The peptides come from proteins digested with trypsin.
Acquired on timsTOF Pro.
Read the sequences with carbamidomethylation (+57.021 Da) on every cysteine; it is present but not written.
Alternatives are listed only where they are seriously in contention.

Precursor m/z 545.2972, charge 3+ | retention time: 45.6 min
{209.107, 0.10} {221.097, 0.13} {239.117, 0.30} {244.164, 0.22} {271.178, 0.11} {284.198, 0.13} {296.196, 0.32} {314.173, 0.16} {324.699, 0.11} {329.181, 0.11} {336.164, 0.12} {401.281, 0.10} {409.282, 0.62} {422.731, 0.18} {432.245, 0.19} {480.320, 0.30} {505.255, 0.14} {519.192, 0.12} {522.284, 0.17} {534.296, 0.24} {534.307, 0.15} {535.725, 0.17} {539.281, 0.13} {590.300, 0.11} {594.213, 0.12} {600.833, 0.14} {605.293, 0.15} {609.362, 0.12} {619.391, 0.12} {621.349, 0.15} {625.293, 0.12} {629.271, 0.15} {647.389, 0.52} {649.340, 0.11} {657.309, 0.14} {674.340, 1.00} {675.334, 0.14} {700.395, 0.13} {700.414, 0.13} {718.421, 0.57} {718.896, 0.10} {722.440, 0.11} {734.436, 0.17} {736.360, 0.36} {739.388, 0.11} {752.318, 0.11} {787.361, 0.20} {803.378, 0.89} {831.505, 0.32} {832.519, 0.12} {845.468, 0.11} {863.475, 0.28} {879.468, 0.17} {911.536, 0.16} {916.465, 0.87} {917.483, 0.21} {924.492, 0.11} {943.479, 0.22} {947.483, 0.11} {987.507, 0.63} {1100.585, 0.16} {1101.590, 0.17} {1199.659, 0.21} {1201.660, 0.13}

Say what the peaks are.
y5 674.340
y6 +E 803.378
y7 +L 916.465
y8 +A 987.507
y9 +L 1100.585
y10 +V 1199.659
b2 +TH 239.117
b3 +P 336.164
b5 +VV 534.307
b6 +L 647.389
b7 +A 718.421
b8 +L 831.505
y5-NH3 657.309
b7-H2O 700.414
a6 619.391
internal-VLA 284.198
internal-PVV 296.196
internal-ALE 314.173
internal-PVVL 409.282
internal-PVVLA 480.320
y9 isotope 1101.590

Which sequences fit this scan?
THPVVLALEQYAHR
Confidence in the match: confident

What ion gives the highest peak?
The ion y5 gives the peak at m/z 674.340; it corresponds to the last 5 residues (QYAHR), charge 1+.

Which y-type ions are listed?
y5, y6, y7, y8, y9 and y10.

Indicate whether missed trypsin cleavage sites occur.
The peptide contains none.